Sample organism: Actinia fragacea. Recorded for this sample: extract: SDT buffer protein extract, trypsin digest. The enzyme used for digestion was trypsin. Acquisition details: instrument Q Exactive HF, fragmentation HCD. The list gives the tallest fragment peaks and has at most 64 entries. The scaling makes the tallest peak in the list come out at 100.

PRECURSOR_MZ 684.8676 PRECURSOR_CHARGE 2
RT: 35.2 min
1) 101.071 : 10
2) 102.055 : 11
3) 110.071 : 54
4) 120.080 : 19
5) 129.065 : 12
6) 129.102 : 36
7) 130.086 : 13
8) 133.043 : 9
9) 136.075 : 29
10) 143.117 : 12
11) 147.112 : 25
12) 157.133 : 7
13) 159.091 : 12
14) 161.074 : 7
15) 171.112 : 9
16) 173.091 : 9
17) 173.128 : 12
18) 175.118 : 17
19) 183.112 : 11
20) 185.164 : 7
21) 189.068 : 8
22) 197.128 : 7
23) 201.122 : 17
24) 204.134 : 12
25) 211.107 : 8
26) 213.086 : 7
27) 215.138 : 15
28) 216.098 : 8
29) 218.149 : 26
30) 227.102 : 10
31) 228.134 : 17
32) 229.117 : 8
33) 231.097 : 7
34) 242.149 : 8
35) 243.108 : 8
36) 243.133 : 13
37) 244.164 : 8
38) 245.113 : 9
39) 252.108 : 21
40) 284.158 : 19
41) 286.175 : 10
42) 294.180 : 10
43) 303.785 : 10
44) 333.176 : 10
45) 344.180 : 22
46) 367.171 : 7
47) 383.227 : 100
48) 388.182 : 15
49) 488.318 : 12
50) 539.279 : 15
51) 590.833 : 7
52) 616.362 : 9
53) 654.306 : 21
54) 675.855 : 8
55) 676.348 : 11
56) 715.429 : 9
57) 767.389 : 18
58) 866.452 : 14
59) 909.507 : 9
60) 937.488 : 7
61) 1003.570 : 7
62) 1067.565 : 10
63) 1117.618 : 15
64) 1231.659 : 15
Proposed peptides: {"GMLSAGHVLAVDAK": "99%"}
Modified residues: none
Molecular formula: C59H101N17O18S
Precursor mass error: -1.8 ppm
Bond coverage: 9 of 13
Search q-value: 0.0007
Order taken from the database: G1-M2, L3-A5, G6-H7
Peaks accounted for:
147.112: y1
218.149: y2
333.176: y3
616.362: y6
715.429: y7
909.507: y9
590.833: y12^2
189.068: b2
654.306: b7
866.452: b9
937.488: b10
129.102: y1-H2O
130.086: y1-NH3
201.122: y2-NH3
161.074: a2
675.855: parent-H2O^2
676.348: parent-NH3^2
216.098: internal SAG
110.071: imm H